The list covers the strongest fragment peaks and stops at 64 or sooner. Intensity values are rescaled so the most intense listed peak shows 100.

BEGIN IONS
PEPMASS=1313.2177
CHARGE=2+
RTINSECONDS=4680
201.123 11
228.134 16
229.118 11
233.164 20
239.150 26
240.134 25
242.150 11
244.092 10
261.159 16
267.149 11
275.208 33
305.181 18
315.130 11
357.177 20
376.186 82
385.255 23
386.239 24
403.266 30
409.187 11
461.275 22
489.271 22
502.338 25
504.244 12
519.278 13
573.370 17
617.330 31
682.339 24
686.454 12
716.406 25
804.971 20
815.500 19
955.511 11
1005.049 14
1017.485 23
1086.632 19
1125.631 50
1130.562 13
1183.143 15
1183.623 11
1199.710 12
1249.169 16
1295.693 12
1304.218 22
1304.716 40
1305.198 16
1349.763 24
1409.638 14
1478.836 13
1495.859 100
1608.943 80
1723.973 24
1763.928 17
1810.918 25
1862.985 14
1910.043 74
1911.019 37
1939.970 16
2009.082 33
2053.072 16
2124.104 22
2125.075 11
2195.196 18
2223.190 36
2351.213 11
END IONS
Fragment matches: 275.208 is y2 +KK, 403.266 is y3 +Q, 502.338 is y4 +V, 573.370 is y5 +A, 686.454 is y6 +L, 815.500 is y7 +E, 1086.632 is y9 +RD, 1199.710 is y10 +I, 1495.859 is y13 +PQA, 1608.943 is y14 +L, 804.971 is y14++, 1723.973 is y15 +D, 1910.043 is y17 +GE, 955.511 is y17++, 2009.082 is y18 +V, 1005.049 is y18++, 1125.631 is y20++ +LQ, 1183.143 is y21++ +D, 261.159 is b2 +FL, 376.186 is b3 +D, 489.271 is b4 +L, 617.330 is b5 +Q, 716.406 is b6 +V, 1017.485 is b9 +GED, 1130.562 is b10 +L, 1810.918 is b16, 1939.970 is b17 +E, 2053.072 is b18 +L, 2124.104 is b19 +A, 2223.190 is b20 +V, 2351.213 is b21 +Q, 385.255 is y3-H2O, 386.239 is y3-NH3, 1478.836 is y13-NH3, 233.164 is a2, 461.275 is a4, 1304.218 is p-H2O++, 1304.716 is p-NH3++, 201.123 is internal LD-CO, 228.134 is internal QV, 229.118 is internal LD, 242.150 is internal LQ, 357.177 is internal DLQ
Proposed sequence: FLDLQVGEDLPQAIRDELAVQKK (high, 99%)
Modified residues: none
Mass error: +1.3 ppm
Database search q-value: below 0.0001
Source protein: phosphoenolpyruvate carboxykinase (GTP) (DPMN_174514, A0A9D4E6I1)
Residues: 616-638
Protein's organism: Dreissena polymorpha
Measured neutral mass: 2624.421 Da

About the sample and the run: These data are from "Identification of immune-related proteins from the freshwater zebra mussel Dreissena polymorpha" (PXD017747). The sample comes from Dreissena polymorpha. The protease used was trypsin. Spectrometer: Q Exactive HF.